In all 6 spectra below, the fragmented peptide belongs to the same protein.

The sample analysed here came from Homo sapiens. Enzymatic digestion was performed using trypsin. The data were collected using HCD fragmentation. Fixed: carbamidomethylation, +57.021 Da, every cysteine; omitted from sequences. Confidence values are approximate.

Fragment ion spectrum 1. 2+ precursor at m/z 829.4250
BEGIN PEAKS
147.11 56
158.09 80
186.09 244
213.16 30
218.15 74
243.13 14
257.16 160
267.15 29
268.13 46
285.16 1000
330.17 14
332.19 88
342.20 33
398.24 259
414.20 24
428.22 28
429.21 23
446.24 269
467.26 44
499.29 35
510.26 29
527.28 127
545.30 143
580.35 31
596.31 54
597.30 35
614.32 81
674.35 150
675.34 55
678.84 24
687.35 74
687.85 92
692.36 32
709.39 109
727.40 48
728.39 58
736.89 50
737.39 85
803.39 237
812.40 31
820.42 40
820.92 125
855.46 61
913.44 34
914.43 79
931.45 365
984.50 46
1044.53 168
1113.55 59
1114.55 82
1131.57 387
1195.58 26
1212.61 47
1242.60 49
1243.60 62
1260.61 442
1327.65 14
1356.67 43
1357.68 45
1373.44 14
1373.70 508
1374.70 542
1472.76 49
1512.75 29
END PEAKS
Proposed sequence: NAVIESLQEQ(deam)VNNAK [0.99]
Annotated peaks: b3 285.16, y12 isotope 1374.70, y12 1373.70, y11 1260.61, y10 1131.57, y8 931.45, y4 446.24, b4 398.24, b2 186.09, y7 803.39, y9 1044.53, a3 257.16, y6 674.35, y5 545.30, b5 527.28, parent-NH3(2+) 820.92, b7-H2O 709.39, y12(2+) isotope 687.85, y3 332.19, y13(2+) isotope 737.39, y10-NH3 1114.55, b6 614.32, a2 158.09, y8-NH3 914.43, y12(2+) 687.35, y2 218.15, y11-H2O isotope 1243.60, b8 855.46, b10 1113.55, y1 147.11, b6-H2O 596.31, y13(2+) 736.89, y11-H2O 1242.60, y13 1472.76, b7 727.40, b11 1212.61, b9 984.50, b3-NH3 268.13, y12-NH3 isotope 1357.68, y12-NH3 1356.67, parent-H2O(2+) 820.42, a5 499.29, y8-H2O 913.44, internal VIE 342.20, internal VI 213.16, b3-H2O 267.15, b5-NH3 510.26, b11-NH3 1195.58, y12-NH3(2+) 678.84, y4-NH3 429.21, internal IE 243.13, internal IES 330.17

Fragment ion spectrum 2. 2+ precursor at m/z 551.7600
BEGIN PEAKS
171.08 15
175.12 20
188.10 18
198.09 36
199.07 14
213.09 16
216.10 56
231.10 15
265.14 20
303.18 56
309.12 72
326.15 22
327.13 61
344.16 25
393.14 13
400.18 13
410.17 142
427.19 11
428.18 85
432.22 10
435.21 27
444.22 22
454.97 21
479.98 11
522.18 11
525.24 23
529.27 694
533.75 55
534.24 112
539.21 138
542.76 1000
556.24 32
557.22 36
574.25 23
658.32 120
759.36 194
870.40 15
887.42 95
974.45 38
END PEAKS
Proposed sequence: QSQTEPEGAR [0.99]
Annotated peaks: parent-H2O(2+) 542.76, y5 529.27, y7 759.36, y6 658.32, y8 887.42, b4-NH3 428.18, b3-NH3 327.13, y3 303.18, b2 216.10, y9 974.45, b2-H2O 198.09, b5-NH3 557.22, b5-H2O 556.24, y8-H2O(2+) 435.21, b3 344.16, b5 574.25, b3-H2O 326.15, y8(2+) 444.22, y5(2+) 265.14, y1 175.12, a2 188.10, internal TE-H2O 213.09, y8-NH3 870.40, internal TE 231.10, b2-NH3 199.07, b4-H2O 427.19, y4 432.22

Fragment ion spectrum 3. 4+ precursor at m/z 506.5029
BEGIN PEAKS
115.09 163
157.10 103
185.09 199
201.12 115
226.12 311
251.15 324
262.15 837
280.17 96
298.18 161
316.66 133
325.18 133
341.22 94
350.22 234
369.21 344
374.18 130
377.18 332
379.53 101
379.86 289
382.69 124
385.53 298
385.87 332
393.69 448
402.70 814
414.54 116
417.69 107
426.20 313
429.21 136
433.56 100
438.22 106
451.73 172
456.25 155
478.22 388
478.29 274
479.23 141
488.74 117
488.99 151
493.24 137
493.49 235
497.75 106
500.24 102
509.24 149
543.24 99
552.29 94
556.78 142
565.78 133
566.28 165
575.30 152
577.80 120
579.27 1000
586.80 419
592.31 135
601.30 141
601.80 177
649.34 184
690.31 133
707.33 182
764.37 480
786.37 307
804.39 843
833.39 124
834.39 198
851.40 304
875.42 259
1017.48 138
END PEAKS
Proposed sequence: LHVQNGDSPSLAPQTTDSR [0.99]
Annotated peaks: y5 579.27, y7 804.39, y2 262.15, y7(2+) 402.70, b7 764.37, y7-H2O(2+) 393.69, y11(2+) 586.80, internal PSLA 369.21, y3 377.18, b2 251.15, b8(2+) 426.20, internal PQ 226.12, y7-H2O 786.37, b8 851.40, y8 875.42, b3 350.22, internal SP 185.09, b6 649.34, y6 707.33, b12-NH3(2+) 601.80, b11-H2O(2+) isotope 566.28, internal PSL 298.18, b5-NH3 575.30, b10-H2O(2+) 509.24, b12-H2O(2+) 601.30, b10-H2O 1017.48, y8-H2O(2+) 429.21, b11-H2O(2+) 565.78, b6(2+) 325.18, y6-NH3 690.31, b6-NH3(2+) 316.66, b7-NH3(2+) 374.18, b7(2+) 382.69, b8-H2O 833.39, y11-H2O(2+) 577.80, internal SL 201.12, b8-NH3(2+) 417.69, y8(2+) 438.22, internal SP-CO 157.10, internal PQTTD 543.24, internal PSL-H2O 280.17

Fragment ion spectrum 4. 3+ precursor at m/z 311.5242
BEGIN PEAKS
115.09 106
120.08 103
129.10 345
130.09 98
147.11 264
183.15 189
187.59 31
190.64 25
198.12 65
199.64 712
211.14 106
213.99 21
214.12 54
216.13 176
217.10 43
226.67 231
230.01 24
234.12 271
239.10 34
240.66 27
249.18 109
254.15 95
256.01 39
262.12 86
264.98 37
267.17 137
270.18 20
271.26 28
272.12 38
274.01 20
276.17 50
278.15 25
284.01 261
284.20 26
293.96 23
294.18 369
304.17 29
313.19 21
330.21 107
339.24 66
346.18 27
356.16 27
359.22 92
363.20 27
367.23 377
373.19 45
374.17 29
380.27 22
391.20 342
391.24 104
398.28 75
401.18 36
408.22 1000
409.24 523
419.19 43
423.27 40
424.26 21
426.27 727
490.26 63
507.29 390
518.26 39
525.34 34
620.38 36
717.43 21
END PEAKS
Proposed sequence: SKPIVNFK [0.99]
Annotated peaks: y3 408.22, b4 426.27, b4-NH3 409.24, y4 507.29, y2 294.18, y1-H2O 129.10, y3-NH3 391.20, internal NF-CO 234.12, y1 147.11, internal PI-CO 183.15, b2 216.13, internal PI 211.14, F immonium 120.08, y1-NH3 130.09, y4(2+) 254.15, y6(2+) 359.22, internal NF 262.12, a4 398.28, internal KPI 339.24, b2-H2O 198.12, y4-NH3 490.26, internal VN 214.12, y2-H2O 276.17, y7(2+) 423.27, y5 620.38, b5 525.34, b3 313.19, y6 717.43

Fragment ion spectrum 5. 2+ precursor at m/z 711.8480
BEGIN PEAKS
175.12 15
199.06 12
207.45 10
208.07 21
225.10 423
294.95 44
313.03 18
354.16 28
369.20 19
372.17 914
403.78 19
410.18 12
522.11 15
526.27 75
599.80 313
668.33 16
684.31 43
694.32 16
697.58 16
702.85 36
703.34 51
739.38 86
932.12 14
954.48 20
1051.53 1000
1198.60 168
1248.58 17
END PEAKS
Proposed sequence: SHFPGSAPSSVGHR [0.99]
Annotated peaks: y11 1051.53, b3 372.17, b2 225.10, y12(2+) 599.80, y12 1198.60, y7 739.38, y11(2+) 526.27, parent-NH3(2+) 703.34, b7 684.31, parent-H2O(2+) 702.85, b3-H2O 354.16, y10 954.48, y3 369.20, b13 1248.58, y13(2+) 668.33, y1 175.12

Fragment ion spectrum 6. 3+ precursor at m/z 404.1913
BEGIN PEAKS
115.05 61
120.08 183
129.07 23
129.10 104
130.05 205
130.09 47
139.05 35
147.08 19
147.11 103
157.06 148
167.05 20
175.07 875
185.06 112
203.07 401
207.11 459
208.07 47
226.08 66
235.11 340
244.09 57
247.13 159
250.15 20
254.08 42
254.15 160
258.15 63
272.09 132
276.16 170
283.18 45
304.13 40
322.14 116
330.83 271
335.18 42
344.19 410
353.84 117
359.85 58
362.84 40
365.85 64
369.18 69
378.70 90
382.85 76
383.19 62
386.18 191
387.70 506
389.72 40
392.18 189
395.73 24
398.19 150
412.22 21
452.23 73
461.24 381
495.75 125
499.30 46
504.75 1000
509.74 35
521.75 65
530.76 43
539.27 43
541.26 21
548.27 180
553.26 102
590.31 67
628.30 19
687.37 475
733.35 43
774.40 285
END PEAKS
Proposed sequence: DSSFSPGKEEK [0.99]
Annotated peaks: y9(2+) 504.75, a2 175.07, y7(2+) 387.70, y6 687.37, internal SF-CO 207.11, y6(2+) 344.19, b2 203.07, y8(2+) 461.24, internal SF 235.11, y7 774.40, F immonium 120.08, y10(2+) 548.27, y2 276.16, parent-H2O(3+) 398.19, b3-H2O 272.09, y9-H2O(2+) 495.75, internal SSF 322.14, b2-H2O 185.06, y1-H2O 129.10, y1 147.11, y7-H2O(2+) 378.70, y8-H2O(2+) 452.23, y5 590.31, y10(3+) 365.85, y2-H2O 258.15, y1-NH3 130.09, internal PGK 283.18, y10-H2O(2+) 539.27, y6-H2O(2+) 335.18, internal SSF-H2O 304.13, internal PGKE 412.22, internal PGKEE 541.26

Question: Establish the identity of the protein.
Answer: Probable G-protein coupled receptor 156 (GPR156, Q8NFN8).

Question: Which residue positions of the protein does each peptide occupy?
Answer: NAVIESLQEQVNNAK (366-380), DSSFSPGKEEK (462-472), SHFPGSAPSSVGHR (610-623), LHVQNGDSPSLAPQTTDSR (635-653), QSQTEPEGAR (680-689), SKPIVNFK (799-806).

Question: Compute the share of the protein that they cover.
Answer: Coverage 9% (77/814 residues).